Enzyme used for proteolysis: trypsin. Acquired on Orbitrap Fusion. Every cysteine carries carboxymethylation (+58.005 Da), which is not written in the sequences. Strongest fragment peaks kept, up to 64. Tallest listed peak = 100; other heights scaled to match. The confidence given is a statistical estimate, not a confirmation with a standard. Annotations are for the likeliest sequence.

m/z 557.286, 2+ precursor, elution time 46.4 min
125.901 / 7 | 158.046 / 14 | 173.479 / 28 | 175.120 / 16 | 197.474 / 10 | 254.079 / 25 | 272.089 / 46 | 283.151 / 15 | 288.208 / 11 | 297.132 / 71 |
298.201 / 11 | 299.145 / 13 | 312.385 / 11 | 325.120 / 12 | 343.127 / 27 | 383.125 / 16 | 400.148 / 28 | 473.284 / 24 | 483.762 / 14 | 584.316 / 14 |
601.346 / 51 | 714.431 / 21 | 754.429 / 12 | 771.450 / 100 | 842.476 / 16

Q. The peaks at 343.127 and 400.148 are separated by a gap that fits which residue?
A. The gap amounts to 57.021; the matching residue is glycine (G) at residue mass 57.021.

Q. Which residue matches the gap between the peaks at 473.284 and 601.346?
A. Here the gap is 128.062, a match for glutamine (Q) with its residue mass of 128.059.

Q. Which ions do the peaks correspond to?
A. 175.120 [y1 +R] | 288.208 [y2 +L] | 473.284 [y4 +NA] | 601.346 [y5 +Q] | 714.431 [y6 +L] | 771.450 [y7 +G] | 158.046 [b1 +[+27.9949]-E] | 272.089 [b2 +N] | 343.127 [b3 +A] | 400.148 [b4 +G] | 584.316 [y5-NH3] | 754.429 [y7-NH3] | 254.079 [b2-H2O] | 325.120 [b3-H2O] | 383.125 [b4-NH3]

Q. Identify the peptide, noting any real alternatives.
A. [+27.9949]-ENAGLQNALR, probable

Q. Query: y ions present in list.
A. y1, y2, y4, y5, y6 and y7.

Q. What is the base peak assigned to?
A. That peak, m/z 771.450, is y7: the last 7 residues (GLQNALR), charge 1+.

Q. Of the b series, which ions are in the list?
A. b1, b2, b3 and b4.